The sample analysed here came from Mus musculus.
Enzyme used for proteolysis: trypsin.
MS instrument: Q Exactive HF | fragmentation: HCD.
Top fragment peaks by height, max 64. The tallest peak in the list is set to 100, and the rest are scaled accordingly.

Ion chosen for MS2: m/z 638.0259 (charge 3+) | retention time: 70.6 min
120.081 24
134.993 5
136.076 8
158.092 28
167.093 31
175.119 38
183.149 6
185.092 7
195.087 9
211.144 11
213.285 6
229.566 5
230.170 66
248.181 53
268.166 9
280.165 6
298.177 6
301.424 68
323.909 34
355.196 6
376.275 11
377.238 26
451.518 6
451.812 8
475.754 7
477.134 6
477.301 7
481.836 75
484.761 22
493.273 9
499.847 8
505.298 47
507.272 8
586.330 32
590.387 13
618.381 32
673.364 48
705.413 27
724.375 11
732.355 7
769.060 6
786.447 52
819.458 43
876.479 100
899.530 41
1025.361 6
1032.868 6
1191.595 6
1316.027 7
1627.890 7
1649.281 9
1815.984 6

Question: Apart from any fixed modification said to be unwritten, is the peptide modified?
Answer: Yes, a TMT 6/10/11-plex tag on the N-terminus.

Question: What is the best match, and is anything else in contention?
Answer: (+229.16)-FQLSNGHLLSPLGSGR
Confidence: near certain

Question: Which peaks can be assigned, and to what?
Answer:
- y1, 175.119
- y6, 586.330
- y7, 673.364
- y8, 786.447
- y9, 899.530
- b1, 377.238
- b2, 505.298
- b3, 618.381
- b4, 705.413
- b5, 819.458
- b6, 876.479
- b7 2+, 507.272
- y1-NH3, 158.092
- a2, 477.301
- a3, 590.387
- internal GH-CO, 167.093
- internal PL-CO, 183.149
- internal SP, 185.092
- internal GH, 195.087
- internal PL, 211.144
- internal PLG, 268.166
- internal LSP-H2O, 280.165
- internal LSP, 298.177
- internal SPLG, 355.196
- immonium F, 120.081
- cleaved tag, 230.170

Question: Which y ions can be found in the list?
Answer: y1, y6, y7, y8 and y9.